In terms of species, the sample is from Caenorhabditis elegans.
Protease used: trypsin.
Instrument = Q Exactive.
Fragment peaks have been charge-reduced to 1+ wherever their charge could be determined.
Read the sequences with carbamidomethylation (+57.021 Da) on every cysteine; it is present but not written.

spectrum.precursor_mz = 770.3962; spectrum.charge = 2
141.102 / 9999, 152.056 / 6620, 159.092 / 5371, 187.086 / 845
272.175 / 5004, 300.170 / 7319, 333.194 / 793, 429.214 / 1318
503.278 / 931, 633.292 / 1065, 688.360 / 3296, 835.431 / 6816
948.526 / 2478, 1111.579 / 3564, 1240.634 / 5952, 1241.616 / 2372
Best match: IWEYIFGQDQLK
Match confidence: almost certain
Could also be: n/a
Modifications: none
Calculated monoisotopic mass: 1538.7769 Da
Error: +0.6 ppm
Share of listed intensity explained: 66%
Bonds covered: 6 of 11
Protein match: Actin (arp-1, Q9NA98)
Location: 88-99
Order taken from the database: I1-W2, G7-Q8, D9-K12
Ions assigned: [(159.092, "W immonium"), (272.175, "a2"), (300.170, "b2"), (429.214, "b3"), (503.278, "y4"), (688.360, "y6"), (835.431, "y7"), (948.526, "y8"), (1111.579, "y9"), (1240.634, "y10")]